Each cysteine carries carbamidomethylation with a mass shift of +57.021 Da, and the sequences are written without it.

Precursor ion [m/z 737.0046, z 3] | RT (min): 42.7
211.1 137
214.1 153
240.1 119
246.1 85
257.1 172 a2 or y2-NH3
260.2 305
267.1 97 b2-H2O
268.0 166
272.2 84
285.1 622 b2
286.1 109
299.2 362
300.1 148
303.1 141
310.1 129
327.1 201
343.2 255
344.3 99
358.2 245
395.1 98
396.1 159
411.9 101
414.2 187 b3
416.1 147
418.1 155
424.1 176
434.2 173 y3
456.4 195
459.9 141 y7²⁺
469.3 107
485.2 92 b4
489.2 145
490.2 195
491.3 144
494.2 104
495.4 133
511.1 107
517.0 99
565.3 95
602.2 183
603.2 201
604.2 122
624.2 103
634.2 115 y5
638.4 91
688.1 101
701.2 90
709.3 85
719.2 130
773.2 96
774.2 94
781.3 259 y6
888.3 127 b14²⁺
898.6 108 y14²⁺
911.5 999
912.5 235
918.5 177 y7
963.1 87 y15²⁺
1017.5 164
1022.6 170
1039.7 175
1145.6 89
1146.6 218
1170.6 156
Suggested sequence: FHEAYCLELQHFAECVR (confidence 99%)
Formula: C98H141N27O28S2 | Precursor mass error: +1.8 ppm | Bond coverage: 7 of 16 | Source protein: scyllo-inositol 2-dehydrogenase (NAD(+)) (iolX, P40332) | Precursor neutral mass: 2207.992 Da | Order taken from the database: F1-H2, Y5-Q10, A13-E14, C15-R17

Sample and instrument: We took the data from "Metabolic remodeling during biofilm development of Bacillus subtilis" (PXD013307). Origin (species): Bacillus subtilis subsp. subtilis NCIB 3610 = ATCC 6051 = DSM 10. Conditions of this sample: strain: NCIB 3610; material: pellicle biofilm cells; time: 32 h. The proteins underwent trypsin digestion. Precursor fragmentation: HCD. Fragment m/z values are accurate only to about 0.5.